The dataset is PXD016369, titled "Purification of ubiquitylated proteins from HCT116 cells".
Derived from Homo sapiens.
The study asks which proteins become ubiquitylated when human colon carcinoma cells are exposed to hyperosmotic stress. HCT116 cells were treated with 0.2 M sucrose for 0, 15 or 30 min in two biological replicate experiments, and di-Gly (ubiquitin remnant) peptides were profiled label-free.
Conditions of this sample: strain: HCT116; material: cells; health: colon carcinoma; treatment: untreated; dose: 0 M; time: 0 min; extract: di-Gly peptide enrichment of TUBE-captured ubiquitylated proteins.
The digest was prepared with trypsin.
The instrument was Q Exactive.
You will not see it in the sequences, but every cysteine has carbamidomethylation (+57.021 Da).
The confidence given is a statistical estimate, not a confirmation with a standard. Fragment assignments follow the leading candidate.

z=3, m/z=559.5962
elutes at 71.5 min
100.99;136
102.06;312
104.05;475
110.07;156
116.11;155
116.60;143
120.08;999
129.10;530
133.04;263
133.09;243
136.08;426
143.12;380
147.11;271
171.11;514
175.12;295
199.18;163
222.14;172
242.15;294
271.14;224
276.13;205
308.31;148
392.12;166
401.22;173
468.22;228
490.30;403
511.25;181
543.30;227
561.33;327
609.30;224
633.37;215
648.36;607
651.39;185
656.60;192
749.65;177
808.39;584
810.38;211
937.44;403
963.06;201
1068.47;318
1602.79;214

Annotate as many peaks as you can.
[(147.11, "y1 +K"), (490.30, "y3 +K[+114.0429]T"), (561.33, "y4 +A"), (648.36, "y5 +S"), (808.39, "y6 +C"), (937.44, "y7 +E"), (1068.47, "y8 +M"), (171.11, "b2 +IG"), (242.15, "b3 +A"), (609.30, "b6 +FGY"), (129.10, "y1-18"), (143.12, "a2"), (276.13, "int GAF"), (102.06, "imm E"), (104.05, "imm M"), (120.08, "imm F"), (133.04, "imm C(cam)"), (136.08, "imm Y")]

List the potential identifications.
IGAFGYMECSAK[+114.0429]TK (secure, 99%)

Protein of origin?
Transforming protein RhoA (RHOA, P61586), residues 151 to 164.

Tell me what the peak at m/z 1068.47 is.
m/z 1068.47 is y8: the last 8 residues (MECSAKTK), charge 1+.